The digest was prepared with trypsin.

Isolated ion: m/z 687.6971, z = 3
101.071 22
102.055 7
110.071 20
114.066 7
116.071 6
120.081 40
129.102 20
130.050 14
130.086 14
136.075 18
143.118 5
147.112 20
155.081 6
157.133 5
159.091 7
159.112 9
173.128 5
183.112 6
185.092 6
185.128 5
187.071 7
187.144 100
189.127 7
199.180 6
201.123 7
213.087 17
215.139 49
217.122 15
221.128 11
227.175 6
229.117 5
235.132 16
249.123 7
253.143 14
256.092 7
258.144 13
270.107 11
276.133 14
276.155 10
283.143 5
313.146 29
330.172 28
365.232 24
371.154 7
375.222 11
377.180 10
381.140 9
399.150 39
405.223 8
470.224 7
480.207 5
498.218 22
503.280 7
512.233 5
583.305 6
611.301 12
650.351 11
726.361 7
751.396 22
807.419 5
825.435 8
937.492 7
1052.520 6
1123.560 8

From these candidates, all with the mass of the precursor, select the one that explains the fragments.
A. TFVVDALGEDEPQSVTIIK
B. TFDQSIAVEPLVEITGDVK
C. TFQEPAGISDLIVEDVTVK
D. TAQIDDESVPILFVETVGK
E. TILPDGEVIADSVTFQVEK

It is E, TILPDGEVIADSVTFQVEK. Looking at matched b and y ions, we get 3 for A, 2 for B, 3 for C, 1 for D and 12 for E.

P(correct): 99%
Peak annotations: immonium Q at 101.07 | immonium E at 102.06 | immonium F at 120.08 | y1-H2O at 129.10 | y1-NH3 at 130.09 | y1 at 147.11 | a2 at 187.14 | b2 at 215.14 | y2-H2O at 258.14 | internal PDG at 270.11 | y2 at 276.16 | y3 at 375.22 | internal TFQ at 377.18 | internal PDGE at 399.15 | internal PDGEV at 498.22 | y4 at 503.28 | internal PDGEVI at 611.30 | y5 at 650.35 | b7 at 726.36 | y6 at 751.40 | b8-H2O at 807.42 | b8 at 825.44 | y8 at 937.49 | y9 at 1052.52 | y10 at 1123.56